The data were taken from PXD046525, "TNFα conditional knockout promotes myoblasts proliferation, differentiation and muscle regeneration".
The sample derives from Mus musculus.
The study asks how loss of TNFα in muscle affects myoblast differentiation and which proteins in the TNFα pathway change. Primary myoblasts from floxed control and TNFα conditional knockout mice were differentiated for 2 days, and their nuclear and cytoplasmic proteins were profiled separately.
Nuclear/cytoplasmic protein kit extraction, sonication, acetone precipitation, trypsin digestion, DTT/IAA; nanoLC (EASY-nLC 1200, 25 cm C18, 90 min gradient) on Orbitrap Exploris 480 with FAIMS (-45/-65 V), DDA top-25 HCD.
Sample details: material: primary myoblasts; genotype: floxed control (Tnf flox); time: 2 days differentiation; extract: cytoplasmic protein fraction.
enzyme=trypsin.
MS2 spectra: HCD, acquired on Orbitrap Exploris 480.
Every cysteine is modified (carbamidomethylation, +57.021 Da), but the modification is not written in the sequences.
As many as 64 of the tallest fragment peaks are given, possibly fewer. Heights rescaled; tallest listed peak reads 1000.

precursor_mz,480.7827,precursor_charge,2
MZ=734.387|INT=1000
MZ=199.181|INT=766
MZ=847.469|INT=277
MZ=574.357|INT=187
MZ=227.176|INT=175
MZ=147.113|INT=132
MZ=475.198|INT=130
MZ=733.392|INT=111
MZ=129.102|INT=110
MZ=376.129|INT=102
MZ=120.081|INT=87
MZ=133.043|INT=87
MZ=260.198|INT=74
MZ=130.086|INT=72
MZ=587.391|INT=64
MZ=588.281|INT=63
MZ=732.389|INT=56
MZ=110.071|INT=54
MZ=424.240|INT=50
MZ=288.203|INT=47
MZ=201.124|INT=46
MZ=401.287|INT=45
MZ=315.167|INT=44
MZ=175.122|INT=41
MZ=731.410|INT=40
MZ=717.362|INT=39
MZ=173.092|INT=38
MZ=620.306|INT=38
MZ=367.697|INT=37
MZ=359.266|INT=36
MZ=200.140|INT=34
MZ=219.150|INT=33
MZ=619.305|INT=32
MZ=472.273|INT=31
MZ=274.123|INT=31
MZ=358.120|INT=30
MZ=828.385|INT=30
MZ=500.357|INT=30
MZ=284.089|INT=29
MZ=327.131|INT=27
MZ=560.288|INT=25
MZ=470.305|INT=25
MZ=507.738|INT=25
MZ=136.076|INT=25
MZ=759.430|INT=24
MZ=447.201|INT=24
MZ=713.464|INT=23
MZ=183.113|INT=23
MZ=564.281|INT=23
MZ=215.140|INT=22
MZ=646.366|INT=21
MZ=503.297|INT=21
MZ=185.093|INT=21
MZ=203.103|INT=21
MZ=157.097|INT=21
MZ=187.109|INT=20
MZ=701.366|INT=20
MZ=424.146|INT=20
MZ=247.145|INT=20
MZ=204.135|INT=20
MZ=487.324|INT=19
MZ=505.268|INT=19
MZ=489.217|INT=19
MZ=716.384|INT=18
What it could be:
1. LLCSQVLK: 99%
Mods: only the fixed ones
Precursor neutral mass: 959.551 Da
Fragment matches: {"y(6)+": 734.387, "a(2)+": 199.181, "y(7)+": 847.469, "y(5)+": 574.357, "b(2)+": 227.176, "y(1)+": 147.113, "int(CSQV)": 475.198, "y(1)-H2O+": 129.102, "int(CSQ)": 376.129, "C(cam) immonium": 133.043, "y(2)+": 260.198, "y(1)-NH3+": 130.086, "y(7)++": 424.240, "int(SQV)": 315.167, "y(6)-NH3+": 717.362, "y(6)++": 367.697, "y(3)+": 359.266, "p-NH3++": 472.273, "int(LC)": 274.123, "int(CSQ-H2O)": 358.120, "b(6)+": 701.366, "y(4)+": 487.324, "int(LCSQ)": 489.217, "y(6)-H2O+": 716.384}